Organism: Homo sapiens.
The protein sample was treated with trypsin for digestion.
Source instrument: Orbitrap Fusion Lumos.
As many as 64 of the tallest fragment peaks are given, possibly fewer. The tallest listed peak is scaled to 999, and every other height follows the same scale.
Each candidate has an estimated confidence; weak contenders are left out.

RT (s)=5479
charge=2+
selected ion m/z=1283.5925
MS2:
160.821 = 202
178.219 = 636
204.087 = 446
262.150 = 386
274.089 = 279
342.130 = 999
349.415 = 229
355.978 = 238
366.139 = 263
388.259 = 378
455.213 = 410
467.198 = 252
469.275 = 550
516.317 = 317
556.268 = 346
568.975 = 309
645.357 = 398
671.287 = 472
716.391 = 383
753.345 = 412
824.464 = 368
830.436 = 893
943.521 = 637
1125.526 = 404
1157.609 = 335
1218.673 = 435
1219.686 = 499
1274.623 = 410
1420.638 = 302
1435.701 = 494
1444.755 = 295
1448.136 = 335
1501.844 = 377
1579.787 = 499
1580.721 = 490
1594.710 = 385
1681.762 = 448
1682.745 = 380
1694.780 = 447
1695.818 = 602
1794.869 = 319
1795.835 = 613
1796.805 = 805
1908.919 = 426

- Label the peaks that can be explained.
  388.259 → y3 +LQK
516.317 → y4 +Q
645.357 → y5 +E
716.391 → y6 +A
830.436 → y7 +N
943.521 → y8 +L
1157.609 → y10 +DV
1435.701 → y12 +YD
1579.787 → y14 +GS
1694.780 → y15 +D
1795.835 → y16 +T
1908.919 → y17 +L
1125.526 → y20 2+ +PED
753.345 → b7-H2O
342.130 → internal PED
455.213 → internal PEDL
671.287 → internal PEDLTD

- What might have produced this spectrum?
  {"TSQPEDLTDGSYDDVLNAEQLQK": "firm"}

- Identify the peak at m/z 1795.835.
  m/z 1795.835 is due to y16, that is, the last 16 residues (TDGSYDDVLNAEQLQK), charge 1+.

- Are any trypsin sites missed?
  Zero.